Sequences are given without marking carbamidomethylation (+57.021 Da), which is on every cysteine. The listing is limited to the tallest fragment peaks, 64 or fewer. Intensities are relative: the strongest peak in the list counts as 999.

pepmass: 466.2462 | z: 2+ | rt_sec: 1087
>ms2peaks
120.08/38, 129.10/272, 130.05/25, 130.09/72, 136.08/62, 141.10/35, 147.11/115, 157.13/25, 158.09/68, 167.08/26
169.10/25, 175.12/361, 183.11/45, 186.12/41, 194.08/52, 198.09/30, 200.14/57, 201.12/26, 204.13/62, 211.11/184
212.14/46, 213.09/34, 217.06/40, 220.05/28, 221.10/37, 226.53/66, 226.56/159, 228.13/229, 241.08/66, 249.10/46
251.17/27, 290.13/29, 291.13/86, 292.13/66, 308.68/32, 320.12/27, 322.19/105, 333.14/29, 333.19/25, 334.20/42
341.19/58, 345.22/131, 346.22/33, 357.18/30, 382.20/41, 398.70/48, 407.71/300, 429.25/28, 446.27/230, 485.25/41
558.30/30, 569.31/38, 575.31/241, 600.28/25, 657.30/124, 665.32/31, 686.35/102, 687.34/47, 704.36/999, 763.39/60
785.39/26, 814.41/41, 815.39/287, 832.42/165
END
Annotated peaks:
| m/z | ion |
|---|---|
| 175.12 | y1 |
| 345.22 | y3 |
| 446.27 | y4 |
| 575.31 | y5 |
| 704.36 | y6 |
| 832.42 | y7 |
| 228.13 | b2 |
| 357.18 | b3 |
| 158.09 | y1-NH3 |
| 429.25 | y4-NH3 |
| 686.35 | y6-H2O |
| 814.41 | y7-H2O |
| 815.39 | y7-NH3 |
| 407.71 | y7-H2O^2 |
| 211.11 | b2-NH3 |
| 200.14 | a2 |
Assignment: VQEETGLR (high)
Modified residues: none
Formula: C38H66N12O15
Error: +0.8 ppm
Explained intensity: 58%
Bond coverage: 6 of 7
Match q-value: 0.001
Source protein: M42 family peptidase (CBS1_04250, A0ABX5QRI4)
Species: Fervidobacterium changbaicum
Precursor neutral mass: 930.478 Da
Residues whose order the peaks leave open: G6-L7

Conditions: Organism(s): Fervidobacterium changbaicum. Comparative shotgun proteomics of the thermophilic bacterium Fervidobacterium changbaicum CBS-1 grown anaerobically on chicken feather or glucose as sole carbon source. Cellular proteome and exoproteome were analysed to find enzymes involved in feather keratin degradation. Conditions of this sample: strain: CBS-1; genome: CP026721. Protein cleavage by trypsin. Run on Orbitrap Exploris 480.